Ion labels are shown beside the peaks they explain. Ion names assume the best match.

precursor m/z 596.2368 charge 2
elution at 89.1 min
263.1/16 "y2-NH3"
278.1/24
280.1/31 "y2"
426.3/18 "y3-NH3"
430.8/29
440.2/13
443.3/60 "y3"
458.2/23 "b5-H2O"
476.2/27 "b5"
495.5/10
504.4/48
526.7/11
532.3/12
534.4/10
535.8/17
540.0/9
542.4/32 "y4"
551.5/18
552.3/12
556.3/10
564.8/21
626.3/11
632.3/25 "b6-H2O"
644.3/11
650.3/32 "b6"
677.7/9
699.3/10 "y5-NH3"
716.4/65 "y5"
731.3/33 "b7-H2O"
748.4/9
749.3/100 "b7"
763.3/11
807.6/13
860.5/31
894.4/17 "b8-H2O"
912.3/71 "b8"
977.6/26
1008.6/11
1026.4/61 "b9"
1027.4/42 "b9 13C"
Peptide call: SDDGTC[+71.0371]VYNF (fairly high, 90%)
Elemental formula: C50H70N12O20S
Calculated monoisotopic mass: 1190.4550 Da
Precursor error: +3.4 ppm
Intensity explained: 64%
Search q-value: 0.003
Protein: Ribulose bisphosphate carboxylase/oxygenase activase, chloroplastic (RCA, P10896)
Residues: 465-474
Stretches of unproven order: S1-T5

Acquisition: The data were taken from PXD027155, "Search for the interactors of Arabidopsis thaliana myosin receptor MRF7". Organism(s): Arabidopsis thaliana. The sample: strain: Col-0; material: whole seedlings; genotype: overexpression of GFP-MRF7; treatment: GFP-Trap pull-down; time: 2 weeks; medium: half-strength MS agar; extract: GFP-Trap co-immunoprecipitate, in-gel trypsin digest. Enzyme used for proteolysis: trypsin. MS2 spectra: CID, acquired on LTQ Orbitrap Velos. Fragment m/z values are accurate only to about 0.5.